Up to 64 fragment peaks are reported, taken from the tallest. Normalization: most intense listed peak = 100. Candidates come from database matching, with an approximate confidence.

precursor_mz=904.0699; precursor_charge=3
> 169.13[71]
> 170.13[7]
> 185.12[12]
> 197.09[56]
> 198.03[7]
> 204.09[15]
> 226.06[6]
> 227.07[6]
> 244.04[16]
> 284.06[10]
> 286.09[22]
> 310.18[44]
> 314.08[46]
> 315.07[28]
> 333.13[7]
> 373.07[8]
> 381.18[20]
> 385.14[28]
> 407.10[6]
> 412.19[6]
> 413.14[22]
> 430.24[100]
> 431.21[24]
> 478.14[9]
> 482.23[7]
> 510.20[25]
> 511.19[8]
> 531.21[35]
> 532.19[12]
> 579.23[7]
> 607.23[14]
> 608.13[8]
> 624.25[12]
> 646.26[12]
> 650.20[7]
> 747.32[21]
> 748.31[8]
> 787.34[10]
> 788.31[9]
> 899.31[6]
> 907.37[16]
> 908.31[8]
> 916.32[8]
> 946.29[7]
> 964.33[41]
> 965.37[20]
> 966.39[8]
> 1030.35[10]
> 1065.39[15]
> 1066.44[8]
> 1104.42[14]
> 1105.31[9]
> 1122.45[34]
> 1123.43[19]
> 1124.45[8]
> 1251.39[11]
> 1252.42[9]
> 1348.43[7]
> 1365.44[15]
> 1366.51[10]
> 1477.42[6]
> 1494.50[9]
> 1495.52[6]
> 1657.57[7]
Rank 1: C[Carbamidomethyl]GLVPVLAENYENEGTGC[Carbamidomethyl]TDTPE[Carbamidomethyl]K
Estimated probability: 40%
Other contenders: C[Carbamidomethyl]GLVPVLAENYENEGTGC[Carbamidomethyl]TDTPEK[Carbamidomethyl] [35%]
Precursor neutral mass: 2709.188 Da
Peaks accounted for for the first candidate:
333.13: y2
413.14: y3-NH3 or b4-NH3
430.24: y3
431.21: y3 13C
510.20: b5-NH3
511.19: b5-NH3 13C
531.21: y4
532.19: y4 13C
646.26: y5
747.32: y6
907.37: y7
908.31: y7 13C
946.29: y8-H2O
964.33: y8
965.37: y8 13C
1065.39: y9
1066.44: y9 13C
1104.42: y10-H2O
1105.31: y10-H2O 13C
1122.45: y10
1123.43: y10 13C
1251.39: y11
1252.42: y11 13C
1348.43: y12-NH3
1365.44: y12
1366.51: y12 13C
1494.50: y13
1495.52: y13 13C
1657.57: y14

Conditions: Proteolysis: trypsin. Precursors were fragmented using HCD. Fragments were measured at unit resolution, so match them within 0.5 m/z.